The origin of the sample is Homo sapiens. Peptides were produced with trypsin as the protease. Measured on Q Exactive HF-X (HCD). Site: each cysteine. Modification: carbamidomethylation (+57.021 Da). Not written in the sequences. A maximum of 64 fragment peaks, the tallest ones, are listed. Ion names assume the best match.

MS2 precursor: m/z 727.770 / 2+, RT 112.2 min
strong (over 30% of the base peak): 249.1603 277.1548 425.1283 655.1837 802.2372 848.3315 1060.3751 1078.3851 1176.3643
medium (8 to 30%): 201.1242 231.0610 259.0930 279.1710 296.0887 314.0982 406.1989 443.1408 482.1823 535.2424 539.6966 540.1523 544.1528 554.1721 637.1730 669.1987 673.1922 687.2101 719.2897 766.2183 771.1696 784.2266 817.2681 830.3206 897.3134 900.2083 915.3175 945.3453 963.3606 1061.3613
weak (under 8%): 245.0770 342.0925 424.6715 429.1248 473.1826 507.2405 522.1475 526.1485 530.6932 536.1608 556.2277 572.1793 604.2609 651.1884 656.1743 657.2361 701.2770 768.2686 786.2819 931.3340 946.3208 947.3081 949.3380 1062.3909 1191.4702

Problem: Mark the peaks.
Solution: 279.1710 (y2 +LF), 277.1548 (b2 +YL), 406.1989 (b3 +E), 535.2424 (b4 +E), 817.2681 (b6 +S(ph)D), 1176.3643 (b9 +EDD), 604.2609 (b5-98), 719.2897 (b6-98), 848.3315 (b7-98), 963.3606 (b8-98), 1078.3851 (b9-98), 1191.4702 (b10-98), 249.1603 (a2)

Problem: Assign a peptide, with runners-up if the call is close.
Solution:
1. YLEES(ph)DEDDLF (99%)

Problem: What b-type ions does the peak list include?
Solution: b2, b3, b4, b6 and b9.

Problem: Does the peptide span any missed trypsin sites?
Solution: No missed cleavages.